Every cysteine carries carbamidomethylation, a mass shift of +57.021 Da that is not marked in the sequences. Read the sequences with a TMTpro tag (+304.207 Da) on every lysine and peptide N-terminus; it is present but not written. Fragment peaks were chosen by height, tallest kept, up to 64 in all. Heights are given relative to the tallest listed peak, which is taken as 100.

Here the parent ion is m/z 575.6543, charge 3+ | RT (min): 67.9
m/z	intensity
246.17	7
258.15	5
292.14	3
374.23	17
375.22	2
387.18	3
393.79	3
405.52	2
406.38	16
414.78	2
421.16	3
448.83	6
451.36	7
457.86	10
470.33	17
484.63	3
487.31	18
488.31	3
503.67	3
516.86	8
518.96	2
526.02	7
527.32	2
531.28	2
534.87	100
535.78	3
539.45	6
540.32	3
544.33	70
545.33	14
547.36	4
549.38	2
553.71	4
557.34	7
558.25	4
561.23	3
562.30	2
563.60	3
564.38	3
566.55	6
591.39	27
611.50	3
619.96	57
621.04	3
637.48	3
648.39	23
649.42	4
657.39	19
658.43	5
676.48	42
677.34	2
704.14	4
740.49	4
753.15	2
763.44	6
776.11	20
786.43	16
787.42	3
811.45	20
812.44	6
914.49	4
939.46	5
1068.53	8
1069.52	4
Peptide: TELYQELGLQAR (very strong)
Modifications: only the fixed ones
Monoisotopic mass: 1723.9429 Da
Error: -1.1 ppm
Matched intensity: 82%
Backbone bonds with an ion: 9 of 11
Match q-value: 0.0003
Protein: Magnesium transporter MRS2 homolog, mitochondrial (MRS2, Q9HD23)
Location: 105-116
Organism: Homo sapiens
Stretches of unproven order: T1-L3
Marked peaks:
  246.17 y(2)
  374.23 y(3)
  375.22 y(3) isotope
  393.79 y(7)^2
  406.38 b(1) or b(4)^2
  457.86 y(8)^2
  470.33 y(4)-NH3 or b(5)^2
  487.31 y(4)
  488.31 y(4) isotope
  527.32 y(5)-NH3
  534.87 b(6)^2
  539.45 y(9)^2
  544.33 y(5)
  545.33 y(5) isotope
  591.39 b(7)^2
  619.96 b(8)^2
  648.39 b(3)
  649.42 b(3) isotope
  657.39 y(6)
  658.43 y(6) isotope
  676.48 b(9)^2
  740.49 b(10)^2
  776.11 b(11)^2
  786.43 y(7)
  787.42 y(7) isotope
  811.45 b(4)
  812.44 b(4) isotope
  914.49 y(8)
  939.46 b(5)
  1068.53 b(6)
  1069.52 b(6) isotope

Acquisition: Species of origin: Homo sapiens. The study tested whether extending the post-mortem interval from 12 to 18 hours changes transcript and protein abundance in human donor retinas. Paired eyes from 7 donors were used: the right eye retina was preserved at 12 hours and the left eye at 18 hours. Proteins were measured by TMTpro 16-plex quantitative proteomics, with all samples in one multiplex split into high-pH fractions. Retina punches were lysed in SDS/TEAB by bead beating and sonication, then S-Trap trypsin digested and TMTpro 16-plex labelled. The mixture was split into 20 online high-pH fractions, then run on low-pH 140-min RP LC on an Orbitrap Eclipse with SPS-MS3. The sample: material: retina (macular punch inferior to fovea); mixed in multiplex: post-mortem interval 12 h and 18 h, 7 donors; fraction: high pH fraction 26% acetonitrile. Protein digestion was performed with trypsin. The mass spectrometer used was Orbitrap Eclipse, with CID as the fragmentation method. Fragment m/z values are accurate only to about 0.5.